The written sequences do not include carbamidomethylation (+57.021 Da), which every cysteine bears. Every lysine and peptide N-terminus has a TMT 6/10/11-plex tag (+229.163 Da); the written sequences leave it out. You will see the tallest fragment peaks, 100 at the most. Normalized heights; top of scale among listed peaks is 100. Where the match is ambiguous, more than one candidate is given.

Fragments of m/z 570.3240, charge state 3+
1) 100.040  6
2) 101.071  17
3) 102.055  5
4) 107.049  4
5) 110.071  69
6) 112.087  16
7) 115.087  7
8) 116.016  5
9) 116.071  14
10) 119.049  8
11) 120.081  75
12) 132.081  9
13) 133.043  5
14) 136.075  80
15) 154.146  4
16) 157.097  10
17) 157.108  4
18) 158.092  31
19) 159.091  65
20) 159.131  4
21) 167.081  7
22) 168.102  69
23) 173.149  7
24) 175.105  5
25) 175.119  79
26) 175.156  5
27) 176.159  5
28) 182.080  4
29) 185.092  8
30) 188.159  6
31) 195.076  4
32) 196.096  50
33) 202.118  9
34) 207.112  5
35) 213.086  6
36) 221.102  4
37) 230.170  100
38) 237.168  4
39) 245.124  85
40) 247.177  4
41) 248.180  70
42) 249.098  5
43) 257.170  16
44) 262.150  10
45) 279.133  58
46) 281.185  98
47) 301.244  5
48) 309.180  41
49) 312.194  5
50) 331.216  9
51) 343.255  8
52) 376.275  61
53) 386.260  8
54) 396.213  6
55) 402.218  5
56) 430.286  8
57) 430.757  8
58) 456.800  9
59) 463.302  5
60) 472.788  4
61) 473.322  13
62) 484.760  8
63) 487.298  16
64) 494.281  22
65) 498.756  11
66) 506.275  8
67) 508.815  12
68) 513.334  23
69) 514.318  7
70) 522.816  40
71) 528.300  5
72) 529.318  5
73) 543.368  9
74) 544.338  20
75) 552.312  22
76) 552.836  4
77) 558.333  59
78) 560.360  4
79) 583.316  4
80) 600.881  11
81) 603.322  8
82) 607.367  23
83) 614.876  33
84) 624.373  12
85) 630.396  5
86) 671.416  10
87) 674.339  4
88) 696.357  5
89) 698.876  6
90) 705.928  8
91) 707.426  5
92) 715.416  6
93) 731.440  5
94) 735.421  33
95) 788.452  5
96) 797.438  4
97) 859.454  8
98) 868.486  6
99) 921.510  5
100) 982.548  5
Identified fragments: 101.07 is Q immonium, 110.07 is H immonium, 120.08 is F immonium, 136.08 is Y immonium, 159.09 is W immonium, 230.17 is cleaved tag, 257.17 is y2^2, 331.22 is b1, 376.28 is y1, 494.28 is b2, 513.33 is y2, 607.37 is b3, 624.37 is y3-17, 707.43 is a4, 735.42 is b4, 788.45 is y4, 921.51 is b5
Call: TYLQWFQHK
Chance of being right: 0.80
Competing matches: none of these (0.20)
Precursor neutral mass: 1707.950 Da

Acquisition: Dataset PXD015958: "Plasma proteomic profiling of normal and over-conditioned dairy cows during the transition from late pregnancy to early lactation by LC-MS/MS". Source organism: Bos taurus. Sample details: strain: Holstein; material: blood plasma. For digestion, trypsin was used. Spectrometer: Q Exactive Plus.